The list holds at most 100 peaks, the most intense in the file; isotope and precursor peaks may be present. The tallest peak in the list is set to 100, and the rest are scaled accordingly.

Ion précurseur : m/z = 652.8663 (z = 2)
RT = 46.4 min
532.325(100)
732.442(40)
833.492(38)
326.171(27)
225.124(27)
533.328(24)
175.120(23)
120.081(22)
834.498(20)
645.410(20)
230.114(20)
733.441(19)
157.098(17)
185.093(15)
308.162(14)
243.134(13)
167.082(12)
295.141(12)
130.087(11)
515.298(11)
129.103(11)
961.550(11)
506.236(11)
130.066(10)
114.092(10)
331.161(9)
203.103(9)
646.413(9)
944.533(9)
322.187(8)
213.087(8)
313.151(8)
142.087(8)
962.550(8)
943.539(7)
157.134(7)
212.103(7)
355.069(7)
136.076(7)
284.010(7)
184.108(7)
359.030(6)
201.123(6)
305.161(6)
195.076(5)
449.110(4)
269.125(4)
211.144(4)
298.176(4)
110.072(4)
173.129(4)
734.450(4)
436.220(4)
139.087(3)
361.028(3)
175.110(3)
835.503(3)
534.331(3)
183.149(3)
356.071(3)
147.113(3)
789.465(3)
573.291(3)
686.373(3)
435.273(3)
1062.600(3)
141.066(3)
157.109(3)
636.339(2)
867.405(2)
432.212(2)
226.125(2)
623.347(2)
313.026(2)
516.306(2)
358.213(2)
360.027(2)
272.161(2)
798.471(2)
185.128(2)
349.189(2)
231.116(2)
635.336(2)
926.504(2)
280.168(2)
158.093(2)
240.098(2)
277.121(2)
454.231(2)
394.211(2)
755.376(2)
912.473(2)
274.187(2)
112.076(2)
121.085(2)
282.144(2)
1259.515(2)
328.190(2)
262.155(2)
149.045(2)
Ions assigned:
175.120 y(1) +R
322.187 y(2) +F
435.273 y(3) +L
532.325 y(4) +P
645.410 y(5) +L
732.442 y(6) +S
833.492 y(7) +T
961.550 y(8) +Q
1062.600 y(9) +T
142.087 b(1) +(ac)-V
243.134 b(2) +T
573.291 b(5) +TQT
157.109 y(1)-H2O
158.093 y(1)-NH3
305.161 y(2)-NH3
515.298 y(4)-NH3
358.213 y(6)-NH3++
943.539 y(8)-H2O
944.533 y(8)-NH3
225.124 b(2)-H2O
326.171 b(3)-H2O
454.231 b(4)-H2O
114.092 a(1)
173.129 SL-CO internal
175.110 TT-CO internal
183.149 LP-CO internal
185.093 TT-H2O internal
201.123 SL internal
203.103 TT internal
211.144 LP internal
212.103 TQ-H2O internal
230.114 TQ internal
280.168 SLP-H2O internal
298.176 SLP internal
313.151 TTQ-H2O internal
331.161 TTQ internal
432.212 TTQT internal
120.081 immonium F
121.085 immonium F isotope
226.125 b(2)-H2O isotope
231.116 TQ internal isotope
516.306 y(4)-NH3 isotope
533.328 y(4) isotope
534.331 y(4) 2nd isotope
646.413 y(5) isotope
733.441 y(6) isotope
734.450 y(6) 2nd isotope
834.498 y(7) isotope
835.503 y(7) 2nd isotope
962.550 y(8) isotope
Peptide matches: {"(ac)-VTTQTSLPLFR": "secure, 99%"}
PTMs: acetylation on the N-terminus | Molecular formula: C59H97N15O18 | Calculated monoisotopic mass: 1303.7136 Da | Taxon: Homo sapiens | Measured neutral mass: 1303.718 Da | Stretches of unproven order: none

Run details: organism=Homo sapiens. Enzyme used for proteolysis: trypsin. Precursors were fragmented using HCD.